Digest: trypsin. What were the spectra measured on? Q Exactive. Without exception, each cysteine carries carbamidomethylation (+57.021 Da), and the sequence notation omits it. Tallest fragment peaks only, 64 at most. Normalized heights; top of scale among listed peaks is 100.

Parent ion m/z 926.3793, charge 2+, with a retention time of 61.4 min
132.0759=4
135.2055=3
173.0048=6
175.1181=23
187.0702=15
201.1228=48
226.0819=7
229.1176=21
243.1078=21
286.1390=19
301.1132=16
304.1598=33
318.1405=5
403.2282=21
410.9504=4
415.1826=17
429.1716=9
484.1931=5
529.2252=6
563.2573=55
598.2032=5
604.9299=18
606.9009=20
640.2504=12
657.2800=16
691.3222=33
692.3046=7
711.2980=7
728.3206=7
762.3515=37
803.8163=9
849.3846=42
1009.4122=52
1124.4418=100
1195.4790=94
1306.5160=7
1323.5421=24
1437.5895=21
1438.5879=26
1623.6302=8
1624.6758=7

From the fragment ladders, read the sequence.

For the precursor at m/z 926.3793 in charge state 2+, the neutral mass is 1850.744 Da.

Take water plus a proton (19.018) as the start and read the y series from the C-terminus:
y1 175.1181: +156.1003 = R
y2 304.1598: +129.0417 = E
y3 403.2282: +99.0684 = V
y4 563.2573: +160.0291 = C(+57.02)
y5 691.3222: +128.0649 = Q
y6 762.3515: +71.0293 = A
y7 849.3846: +87.0331 = S
y8 1009.4122: +160.0276 = C(+57.02)
y9 1124.4418: +115.0296 = D
y10 1195.4790: +71.0372 = A
y11 1323.5421: +128.0631 = Q
y12 1437.5895: +114.0474 = N
Subtracting the last y ion from MH+: 414.16 = an unassigned stretch

b series, read from the N-terminus, starting from a proton (1.007):
b2 229.1176: +228.1103 = a gap, perhaps D + L/I, or E + V, or M + P
b3 286.1390: +57.0214 = G
b4 415.1826: +129.0436 = E
b5 529.2252: +114.0426 = N
b6 657.2800: +128.0548 = Q
b7 728.3206: +71.0406 = A

The steps fix [228.1103]GENQADCSAQCVER, where a mass stands for residues that they leave open.

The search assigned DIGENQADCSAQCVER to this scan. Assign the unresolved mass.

DI weighs 228.111, for the gap of 228.1103.
Calculated mass 1850.752 Da; observed 1850.744 Da.

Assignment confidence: 0.99
Identified fragments: y1 175.1181, GE internal 187.0702, a2 201.1228, b2 229.1176, NQ internal 243.1078, b3 286.1390, GEN internal 301.1132, y2 304.1598, y3 403.2282, b4 415.1826, GENQ internal 429.1716, b5 529.2252, y4 563.2573, b6-NH3 640.2504, b6 657.2800, y5 691.3222, b7-NH3 711.2980, b7 728.3206, y6 762.3515, y14-NH3^2+ 803.8163, y7 849.3846, y8 1009.4122, y9 1124.4418, y10 1195.4790, y11-NH3 1306.5160, y11 1323.5421, y12 1437.5895, y12 M+1 1438.5879, y14 1623.6302